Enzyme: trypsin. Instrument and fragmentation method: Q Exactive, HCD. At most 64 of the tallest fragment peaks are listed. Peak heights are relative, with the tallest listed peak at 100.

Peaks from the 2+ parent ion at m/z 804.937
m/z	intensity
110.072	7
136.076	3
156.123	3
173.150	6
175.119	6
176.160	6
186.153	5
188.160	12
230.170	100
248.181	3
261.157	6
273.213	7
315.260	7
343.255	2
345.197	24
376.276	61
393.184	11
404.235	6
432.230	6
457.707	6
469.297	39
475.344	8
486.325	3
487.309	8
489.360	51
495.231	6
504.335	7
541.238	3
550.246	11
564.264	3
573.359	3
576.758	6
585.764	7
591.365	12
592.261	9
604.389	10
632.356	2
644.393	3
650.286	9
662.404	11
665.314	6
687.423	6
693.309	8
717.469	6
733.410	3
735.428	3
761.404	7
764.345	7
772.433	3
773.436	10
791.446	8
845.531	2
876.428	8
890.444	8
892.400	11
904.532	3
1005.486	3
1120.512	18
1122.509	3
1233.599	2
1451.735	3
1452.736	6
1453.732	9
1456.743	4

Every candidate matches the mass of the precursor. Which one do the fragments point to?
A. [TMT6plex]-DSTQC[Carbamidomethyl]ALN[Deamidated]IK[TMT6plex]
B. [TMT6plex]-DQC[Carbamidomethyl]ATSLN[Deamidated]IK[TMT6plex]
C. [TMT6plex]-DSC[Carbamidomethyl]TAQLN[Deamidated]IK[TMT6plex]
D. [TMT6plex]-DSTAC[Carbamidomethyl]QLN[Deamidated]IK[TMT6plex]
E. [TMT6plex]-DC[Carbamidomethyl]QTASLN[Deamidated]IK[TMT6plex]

(C)

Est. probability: 99%
Matched peaks: intact tag = 230.17 | b1 = 345.20 | y1 = 376.28 | a2 = 404.24 | b2 = 432.23 | y2 = 489.36 | a3 = 564.26 | b3 = 592.26 | y3 = 604.39 | a4 = 665.31 | b4 = 693.31 | y4 = 717.47 | b5 = 764.35 | y5 = 845.53 | b6 = 892.40 | b7 = 1005.49 | b8 = 1120.51 | b9 = 1233.60